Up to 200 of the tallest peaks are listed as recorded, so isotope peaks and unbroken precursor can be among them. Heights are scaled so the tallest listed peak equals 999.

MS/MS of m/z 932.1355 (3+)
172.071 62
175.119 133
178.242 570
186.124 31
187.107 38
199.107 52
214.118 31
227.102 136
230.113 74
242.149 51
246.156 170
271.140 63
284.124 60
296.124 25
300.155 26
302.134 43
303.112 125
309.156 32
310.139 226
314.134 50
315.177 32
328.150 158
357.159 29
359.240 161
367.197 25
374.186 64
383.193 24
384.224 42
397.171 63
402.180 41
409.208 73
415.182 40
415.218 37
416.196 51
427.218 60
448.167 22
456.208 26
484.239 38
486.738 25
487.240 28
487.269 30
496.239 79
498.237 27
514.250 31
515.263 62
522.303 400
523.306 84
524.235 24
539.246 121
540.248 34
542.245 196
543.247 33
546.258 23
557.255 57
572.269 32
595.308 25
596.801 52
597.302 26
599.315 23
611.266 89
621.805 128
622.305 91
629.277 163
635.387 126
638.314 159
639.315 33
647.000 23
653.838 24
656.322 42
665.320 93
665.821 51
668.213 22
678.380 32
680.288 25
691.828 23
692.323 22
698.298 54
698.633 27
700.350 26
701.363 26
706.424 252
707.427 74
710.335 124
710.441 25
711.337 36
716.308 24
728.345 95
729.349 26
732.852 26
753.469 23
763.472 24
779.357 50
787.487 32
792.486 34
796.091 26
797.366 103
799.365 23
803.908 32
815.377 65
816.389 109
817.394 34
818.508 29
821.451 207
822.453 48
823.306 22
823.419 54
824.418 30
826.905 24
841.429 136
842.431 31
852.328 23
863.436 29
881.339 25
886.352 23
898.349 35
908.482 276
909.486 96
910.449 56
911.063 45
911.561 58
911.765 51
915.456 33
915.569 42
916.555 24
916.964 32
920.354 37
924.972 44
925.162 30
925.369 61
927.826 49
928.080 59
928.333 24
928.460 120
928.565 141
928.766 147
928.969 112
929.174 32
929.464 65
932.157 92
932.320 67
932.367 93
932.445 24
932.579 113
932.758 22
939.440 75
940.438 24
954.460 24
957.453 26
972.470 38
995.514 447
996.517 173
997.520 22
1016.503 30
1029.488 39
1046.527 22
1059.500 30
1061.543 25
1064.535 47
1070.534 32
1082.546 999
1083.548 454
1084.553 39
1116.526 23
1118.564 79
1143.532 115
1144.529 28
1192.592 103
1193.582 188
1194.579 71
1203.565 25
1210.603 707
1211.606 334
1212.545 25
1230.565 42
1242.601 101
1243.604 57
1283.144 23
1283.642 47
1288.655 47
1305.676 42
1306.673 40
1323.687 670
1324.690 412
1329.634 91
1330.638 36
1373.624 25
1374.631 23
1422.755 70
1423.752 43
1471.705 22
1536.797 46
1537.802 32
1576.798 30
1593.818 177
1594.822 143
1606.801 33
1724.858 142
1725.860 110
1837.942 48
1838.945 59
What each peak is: y1 = 175.119; y2 = 246.156; y3 = 359.240; y4 = 522.303; y5 = 635.387; y6 = 706.424; y7 = 821.451; y8 = 908.482; y9 = 995.514; y10 = 1082.546; y11 = 1210.603; y12 = 1323.687; y13 = 1422.755; y14 = 1536.797; y15 = 1593.818; y16 = 1724.858; y17 = 1837.942; y23^3+ = 823.419; y24^2+ = 1283.144; b2 = 230.113; b4 = 456.208; b5 = 557.255; b6 = 656.322; b9 = 957.453; b10 = 1070.534; b14 = 1471.705; y10-18 = 1064.535; y11-18 = 1192.592; y11-17 = 1193.582; y11-18^2+ = 596.801; y12-18 = 1305.676; y12-17^2+ = 653.838; y15-17 = 1576.798; b3-18 = 309.156; b5-18 = 539.246; b6-18 = 638.314; b9-18 = 939.440; int(GN) = 172.071; int(NV-28) = 186.124; int(SV) = 187.107; int(PE-28) = 199.107; int(NV) = 214.118; int(PE) = 227.102; int(LQ) = 242.149; int(GNV) = 271.140; int(VDS-18) = 284.124; int(SPE-18) = 296.124; int(DAI) = 300.155; int(VDS) = 302.134; int(MGN) = 303.112; int(PET-18) = 310.139; int(SPE) = 314.134; int(PET) = 328.150; int(GNVL) = 384.224; int(MGNV) = 402.180; int(SPET) = 415.182; int(DSVI) = 415.218; int(IMGN) = 416.196; int(PETV) = 427.218; int(PETVD) = 542.245; int(PETVDS) = 629.277; y4 isotope = 523.306; b5-18 isotope = 540.248; int(PETVD) isotope = 543.247; y11-18^2+ isotope = 597.302; b6-18 isotope = 639.315; y6 isotope = 707.427; y7 isotope = 822.453; y8 isotope = 909.486; b9-18 isotope = 940.438; y9 isotope = 996.517; y9 2nd isotope = 997.520; y10 isotope = 1083.548; y10 2nd isotope = 1084.553; y11-17 isotope = 1194.579; y11 isotope = 1211.606; y24^2+ isotope = 1283.642; y12-18 isotope = 1306.673; y12 isotope = 1324.690; y13 isotope = 1423.752; y14 isotope = 1537.802; y15 isotope = 1594.822; y16 isotope = 1725.860; y17 isotope = 1838.945
Top hit: (carb)-VSPETVDSVIMGNVLQSSSDAIYLAR - moderate, 65%; another sequence or form - very weak, 35%

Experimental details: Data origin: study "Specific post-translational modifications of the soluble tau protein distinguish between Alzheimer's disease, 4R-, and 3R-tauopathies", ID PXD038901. The sample was obtained from Homo sapiens. Conditions of this sample: material: post mortem brain cortex. The digest was prepared with trypsin. Tandem mass spectra were obtained on Orbitrap Fusion Lumos by means of HCD fragmentation.